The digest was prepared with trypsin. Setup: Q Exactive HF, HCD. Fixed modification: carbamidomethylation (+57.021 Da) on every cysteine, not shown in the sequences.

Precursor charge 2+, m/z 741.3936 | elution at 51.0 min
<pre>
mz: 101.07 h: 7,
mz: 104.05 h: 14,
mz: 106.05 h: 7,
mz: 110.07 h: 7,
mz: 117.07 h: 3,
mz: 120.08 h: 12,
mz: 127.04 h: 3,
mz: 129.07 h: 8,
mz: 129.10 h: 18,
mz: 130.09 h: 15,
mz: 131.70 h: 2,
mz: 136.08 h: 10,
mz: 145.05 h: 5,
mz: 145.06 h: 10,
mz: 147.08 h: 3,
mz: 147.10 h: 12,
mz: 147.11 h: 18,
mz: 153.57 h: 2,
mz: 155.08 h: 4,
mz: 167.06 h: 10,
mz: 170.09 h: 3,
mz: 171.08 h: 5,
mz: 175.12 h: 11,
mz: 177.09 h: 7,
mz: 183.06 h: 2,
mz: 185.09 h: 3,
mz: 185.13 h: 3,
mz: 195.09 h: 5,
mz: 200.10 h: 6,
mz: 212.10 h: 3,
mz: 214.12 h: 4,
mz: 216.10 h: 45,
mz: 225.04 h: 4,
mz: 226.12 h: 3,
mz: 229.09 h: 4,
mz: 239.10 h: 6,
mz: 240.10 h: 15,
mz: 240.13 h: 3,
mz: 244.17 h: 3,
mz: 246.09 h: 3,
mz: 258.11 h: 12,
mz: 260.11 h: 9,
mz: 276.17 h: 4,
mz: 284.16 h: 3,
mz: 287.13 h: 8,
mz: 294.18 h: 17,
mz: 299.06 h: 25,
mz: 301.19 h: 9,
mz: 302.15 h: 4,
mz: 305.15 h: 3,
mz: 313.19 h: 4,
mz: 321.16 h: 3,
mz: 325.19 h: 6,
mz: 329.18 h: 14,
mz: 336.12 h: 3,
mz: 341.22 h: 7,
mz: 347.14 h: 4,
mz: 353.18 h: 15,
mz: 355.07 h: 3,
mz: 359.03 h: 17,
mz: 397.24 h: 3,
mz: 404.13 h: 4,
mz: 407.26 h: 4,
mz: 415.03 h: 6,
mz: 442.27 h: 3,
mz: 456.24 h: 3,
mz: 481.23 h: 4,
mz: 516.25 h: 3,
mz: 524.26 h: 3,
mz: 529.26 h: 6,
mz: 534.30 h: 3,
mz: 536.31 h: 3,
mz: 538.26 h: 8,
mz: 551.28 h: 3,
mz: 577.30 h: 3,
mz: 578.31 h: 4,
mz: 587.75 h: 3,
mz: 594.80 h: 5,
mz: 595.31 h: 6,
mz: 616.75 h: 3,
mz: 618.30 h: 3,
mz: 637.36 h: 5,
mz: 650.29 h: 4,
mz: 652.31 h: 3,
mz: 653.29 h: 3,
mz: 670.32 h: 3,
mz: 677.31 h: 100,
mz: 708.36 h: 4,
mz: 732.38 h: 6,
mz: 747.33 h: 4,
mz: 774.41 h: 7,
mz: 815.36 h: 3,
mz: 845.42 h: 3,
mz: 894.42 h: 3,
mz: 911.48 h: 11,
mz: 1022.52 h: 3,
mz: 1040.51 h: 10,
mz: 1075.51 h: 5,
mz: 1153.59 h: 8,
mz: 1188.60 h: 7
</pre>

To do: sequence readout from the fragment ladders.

Precursor (2+) at m/z 741.3936: neutral mass 1480.773 Da.

y ions read from the C-terminal end; the starting point is water plus a proton (19.018):
y1 147.11: +128.09 = K
y2 294.18: +147.07 = F
y3 407.26: +113.08 = L/I
y4 536.31: +129.05 = E
y5 637.36: +101.05 = T
y6 774.41: +137.05 = H
y7 911.48: +137.07 = H
y8 1040.51: +129.03 = E
y9 1153.59: +113.08 = L/I
Step from the last y ion to MH+: 328.19 = residues not identified by this step

b series read N-terminus first; origin at a proton (1.007):
b2 145.06: +144.05 = possibly G + S (order not shown)
b3 216.10: +71.04 = A
b4 329.18: +113.08 = L/I
b5 442.27: +113.09 = L/I
b7 708.36: +266.09 = possibly E + H (order not shown)
b8 845.42: +137.06 = H
b10 1075.51: +230.09 = possibly E + T, or M + V (order not shown)
b11 1188.60: +113.09 = L/I
Mass difference, last b ion to MH+ minus H2O: 275.17 = possibly F + K (order not shown)

Putting the steps together: {144.05}ALLEHHTELFK. This is not a full sequence. Each L may be isoleucine.

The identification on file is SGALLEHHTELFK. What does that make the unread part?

144.05 Da is SG, whose residues add up to 144.053.
The whole peptide comes to 1480.767 Da, against 1480.773 measured.

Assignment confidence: 0.99
Identified fragments: 110.07 [imm. H], 117.07 [a2], 120.08 [imm. F], 129.10 [y1-H2O], 130.09 [y1-NH3], 145.06 [b2], 147.11 [y1], 216.10 [b3], 276.17 [y2-H2O], 294.18 [y2], 301.19 [a4], 329.18 [b4], 407.26 [y3], 442.27 [b5], 456.24 [y7^2], 529.26 [b10-H2O^2], 536.31 [y4], 538.26 [b10^2], 577.30 [y9^2], 594.80 [b11^2], 595.31 [b11^2 M+1], 637.36 [y5], 708.36 [b7], 732.38 [p-H2O^2], 774.41 [y6], 845.42 [b8], 911.48 [y7], 1022.52 [y8-H2O], 1040.51 [y8], 1075.51 [b10], 1153.59 [y9], 1188.60 [b11]